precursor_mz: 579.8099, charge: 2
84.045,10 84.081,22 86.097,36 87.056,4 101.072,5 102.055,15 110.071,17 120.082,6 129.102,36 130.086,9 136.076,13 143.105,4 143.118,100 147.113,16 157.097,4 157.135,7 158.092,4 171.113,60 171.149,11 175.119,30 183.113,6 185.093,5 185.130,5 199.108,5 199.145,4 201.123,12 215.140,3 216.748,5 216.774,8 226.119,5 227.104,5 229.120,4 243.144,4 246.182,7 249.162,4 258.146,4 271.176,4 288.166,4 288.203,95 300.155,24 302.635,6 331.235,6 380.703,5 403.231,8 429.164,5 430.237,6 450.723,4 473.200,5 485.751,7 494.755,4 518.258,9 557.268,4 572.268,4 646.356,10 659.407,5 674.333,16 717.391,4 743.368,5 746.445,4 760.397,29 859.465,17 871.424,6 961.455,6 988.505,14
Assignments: 84.05 is immonium E-H2O; 84.08 is immonium K-NH3; 86.10 is immonium L/I; 87.06 is immonium N; 102.06 is immonium E; 143.12 is a2; 158.09 is y1-NH3; 171.11 is b2; 175.12 is y1; 201.12 is EV-CO internal; 229.12 is EV internal; 243.14 is NK internal; 271.18 is y2-NH3; 288.20 is y2; 300.16 is b3; 380.70 is y6 2+; 403.23 is y3; 430.24 is y7 2+; 473.20 is NKDD internal; 485.75 is y8-H2O 2+; 494.76 is y8 2+; 518.26 is y4; 646.36 is y5; 743.37 is y6-NH3; 760.40 is y6; 859.47 is y7; 871.42 is b8; 988.51 is y8
Proposed peptides:
- GIEVNKDDIR: secure, 99%
Molecular formula: C48H83N15O18 | Calculated mass: 1157.6041 Da | Precursor mass error: +1.0 ppm | Explained intensity: 68% | Bonds covered: 8 of 9 | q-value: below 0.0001 | Source protein: RuvB-like helicase (EmuJ_000332300, A0A068Y0G5) | Residues: 418-427 | Taxon: Echinococcus multilocularis | Measured neutral mass: 1157.605 Da

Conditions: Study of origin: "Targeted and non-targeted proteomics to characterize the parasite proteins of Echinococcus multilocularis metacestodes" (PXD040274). This sample is of Echinococcus multilocularis origin. Sample conditions: material: metacestode vesicle tissue; method: nanoLC C18, Q Exactive, data-dependent label-free. The protease used was trypsin. Fragmentation used: HCD.